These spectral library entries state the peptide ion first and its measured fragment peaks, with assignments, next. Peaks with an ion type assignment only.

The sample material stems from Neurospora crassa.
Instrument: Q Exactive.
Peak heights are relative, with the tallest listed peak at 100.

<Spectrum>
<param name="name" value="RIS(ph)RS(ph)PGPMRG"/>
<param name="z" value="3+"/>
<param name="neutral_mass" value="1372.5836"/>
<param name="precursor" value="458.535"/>
<peak_mz>112.087 248.161 270.192 307.658 331.661 339.213 425.876 460.234 517.256 597.280 614.309</peak_mz>
<rel_int>25 49 18 12 25 10 17 35 31 15 100</rel_int>
<ann>"imm R-NH3" "b_4-H3PO4++" "b_2" "y_6++" "b_5-H3PO4++" "b_3-H3PO4" "prec-H3PO4+++" "y_4" "y_5" "y_6-NH3" "y_6"</ann>
</Spectrum>
ID confidence: 0.99